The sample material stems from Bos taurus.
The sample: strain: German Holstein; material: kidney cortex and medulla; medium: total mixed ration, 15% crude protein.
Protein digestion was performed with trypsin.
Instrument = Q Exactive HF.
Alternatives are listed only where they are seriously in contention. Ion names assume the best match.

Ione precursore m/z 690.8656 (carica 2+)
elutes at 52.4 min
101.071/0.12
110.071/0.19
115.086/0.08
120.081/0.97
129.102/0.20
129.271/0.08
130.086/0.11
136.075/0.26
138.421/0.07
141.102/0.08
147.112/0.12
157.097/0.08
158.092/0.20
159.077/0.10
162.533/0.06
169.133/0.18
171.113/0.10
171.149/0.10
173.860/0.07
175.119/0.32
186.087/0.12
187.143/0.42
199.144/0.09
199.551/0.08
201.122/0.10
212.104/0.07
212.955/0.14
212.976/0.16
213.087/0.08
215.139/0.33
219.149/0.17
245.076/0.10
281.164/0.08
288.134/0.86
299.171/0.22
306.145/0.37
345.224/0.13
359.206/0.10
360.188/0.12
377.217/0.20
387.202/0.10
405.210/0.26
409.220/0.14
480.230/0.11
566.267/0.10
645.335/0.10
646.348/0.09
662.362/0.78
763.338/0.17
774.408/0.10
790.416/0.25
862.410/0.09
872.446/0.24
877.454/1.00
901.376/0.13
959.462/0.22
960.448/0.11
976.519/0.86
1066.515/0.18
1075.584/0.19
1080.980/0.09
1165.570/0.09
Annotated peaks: 101.071 imm. Q, 120.081 imm. F, 136.075 imm. Y, 158.092 y1-NH3, 159.077 b2, 171.149 int(VV-CO), 175.119 y1, 199.144 int(VV), 288.134 b3-H2O, 306.145 b3, 377.217 a4, 387.202 b4-H2O, 405.210 b4, 645.335 y5-NH3, 662.362 y5, 790.416 y6, 877.454 y7, 976.519 y8, 1075.584 y9
Likeliest peptide: GTFVVSQPLNYR
Conf.: almost certain
Modifications: none
Formula: C63H97N17O18
Calculated mass: 1379.7197 Da
Mass error: -2.2 ppm
Bonds covered: 7 of 11
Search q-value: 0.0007
From protein: 4-trimethylaminobutyraldehyde dehydrogenase (ALDH9A1, Q2KJH9)
Position in protein: 4-15
Order not shown by the fragments: G1-T2, P8-Y11